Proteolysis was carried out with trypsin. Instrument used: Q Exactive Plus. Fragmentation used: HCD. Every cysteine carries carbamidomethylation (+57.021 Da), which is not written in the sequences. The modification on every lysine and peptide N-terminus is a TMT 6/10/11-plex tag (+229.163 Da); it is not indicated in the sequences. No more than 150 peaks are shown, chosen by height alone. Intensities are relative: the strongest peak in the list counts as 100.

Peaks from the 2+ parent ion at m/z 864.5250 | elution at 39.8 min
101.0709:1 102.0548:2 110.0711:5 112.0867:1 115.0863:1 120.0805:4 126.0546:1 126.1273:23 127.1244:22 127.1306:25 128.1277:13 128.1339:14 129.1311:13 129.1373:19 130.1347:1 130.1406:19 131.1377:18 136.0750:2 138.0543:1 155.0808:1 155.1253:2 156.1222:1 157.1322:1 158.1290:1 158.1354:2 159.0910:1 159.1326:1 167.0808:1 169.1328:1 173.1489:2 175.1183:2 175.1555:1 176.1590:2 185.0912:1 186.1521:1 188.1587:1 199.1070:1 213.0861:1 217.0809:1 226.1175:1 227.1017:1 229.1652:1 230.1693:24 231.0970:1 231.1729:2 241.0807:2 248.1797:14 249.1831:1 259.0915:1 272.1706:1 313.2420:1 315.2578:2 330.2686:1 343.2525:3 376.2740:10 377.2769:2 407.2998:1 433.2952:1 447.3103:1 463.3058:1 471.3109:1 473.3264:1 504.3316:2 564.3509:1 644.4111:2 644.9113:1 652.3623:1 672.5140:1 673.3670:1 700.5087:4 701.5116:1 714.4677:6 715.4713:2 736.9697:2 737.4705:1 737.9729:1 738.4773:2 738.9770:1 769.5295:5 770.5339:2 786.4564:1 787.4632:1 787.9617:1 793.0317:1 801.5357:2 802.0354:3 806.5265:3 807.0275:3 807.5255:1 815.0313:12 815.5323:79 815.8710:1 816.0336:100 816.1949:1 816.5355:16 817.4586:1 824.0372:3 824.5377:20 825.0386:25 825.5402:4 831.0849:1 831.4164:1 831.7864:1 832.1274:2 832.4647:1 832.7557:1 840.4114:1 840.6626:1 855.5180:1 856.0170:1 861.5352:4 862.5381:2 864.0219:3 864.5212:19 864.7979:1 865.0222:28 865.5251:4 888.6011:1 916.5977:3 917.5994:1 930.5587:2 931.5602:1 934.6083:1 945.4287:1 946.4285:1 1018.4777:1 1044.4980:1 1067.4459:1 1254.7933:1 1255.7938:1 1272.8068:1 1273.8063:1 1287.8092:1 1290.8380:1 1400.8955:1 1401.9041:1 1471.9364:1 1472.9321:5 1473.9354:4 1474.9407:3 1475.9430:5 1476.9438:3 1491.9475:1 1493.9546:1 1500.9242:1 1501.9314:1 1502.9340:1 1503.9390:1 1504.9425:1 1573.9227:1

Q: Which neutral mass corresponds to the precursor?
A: 1727.035 Da, calculated as (m/z − 1.00728) × 2.

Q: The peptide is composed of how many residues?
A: A total of 8 residues.

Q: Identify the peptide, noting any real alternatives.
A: LKS[Phospho]FPLQK
Certainty: confident, 99%

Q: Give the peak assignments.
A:
ion	m/z
imm Q	101.0709
imm F	120.0805
reporter	126.1273
reporter	127.1244
reporter	127.1306
reporter	128.1277
reporter	128.1339
reporter	129.1311
reporter	129.1373
reporter	130.1347
reporter	130.1406
reporter	131.1377
whole tag	230.1693
whole tag iso1	231.1729
a1	315.2578
b1	343.2525
y1	376.2740
y1 iso1	377.2769
y2	504.3316
y7-98(2+)	644.4111
y7-98(2+) iso1	644.9113
a2	672.5140
b2	700.5087
b2 iso1	701.5116
y4	714.4677
y4 iso1	715.4713
b3-98	769.5295
b3-98 iso1	770.5339
precursor-98(2+)	815.5323
precursor-98(2+) iso1	816.0336
precursor-98(2+) iso2	816.5355
precursor-18(2+)	855.5180
precursor-18(2+) iso1	856.0170
y5	861.5352
y5 iso1	862.5381
precursor(2+)	864.5212
precursor(2+) iso1	865.0222
precursor(2+) iso2	865.5251
b4-98	916.5977
b4-98 iso1	917.5994
y6-98	930.5587
y6-98 iso1	931.5602
b7-98	1254.7933
b7-98 iso1	1255.7938
y7-98	1287.8092